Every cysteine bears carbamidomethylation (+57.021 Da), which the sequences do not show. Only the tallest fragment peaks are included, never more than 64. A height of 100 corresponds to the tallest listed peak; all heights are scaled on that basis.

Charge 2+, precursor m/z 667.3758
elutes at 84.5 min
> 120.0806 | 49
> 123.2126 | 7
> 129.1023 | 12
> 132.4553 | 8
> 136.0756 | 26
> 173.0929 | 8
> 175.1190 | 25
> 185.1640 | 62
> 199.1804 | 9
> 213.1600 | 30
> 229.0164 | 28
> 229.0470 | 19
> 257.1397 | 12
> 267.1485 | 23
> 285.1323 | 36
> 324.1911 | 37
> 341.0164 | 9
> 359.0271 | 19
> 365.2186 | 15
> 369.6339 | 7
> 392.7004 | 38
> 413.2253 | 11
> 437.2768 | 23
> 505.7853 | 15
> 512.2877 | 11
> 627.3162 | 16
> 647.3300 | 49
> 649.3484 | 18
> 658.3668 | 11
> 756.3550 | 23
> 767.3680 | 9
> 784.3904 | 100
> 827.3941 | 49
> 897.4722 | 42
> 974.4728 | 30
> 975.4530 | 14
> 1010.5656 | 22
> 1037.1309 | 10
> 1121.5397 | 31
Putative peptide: (pyro)-QVILLHTELER [99%]
PTMs: cyclisation to pyroglutamate on the N-terminus
Theoretical neutral mass: 1332.7402 Da
Mass error: -2.3 ppm
Cleavages seen: 5 of 10
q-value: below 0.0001
Protein's organism: Homo sapiens
Peaks accounted for:
175.1190,y1
324.1911,b3
392.7004,y6 2+
437.2768,b4
505.7853,y8 2+
647.3300,y5
658.3668,precursor-H2O 2+
767.3680,y6-NH3
784.3904,y6
897.4722,y7
1010.5656,y8

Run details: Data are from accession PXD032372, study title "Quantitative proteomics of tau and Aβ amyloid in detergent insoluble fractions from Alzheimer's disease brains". The sample was prepared from Homo sapiens. Enzyme: trypsin. Spectra from Orbitrap Eclipse, fragmentation method HCD.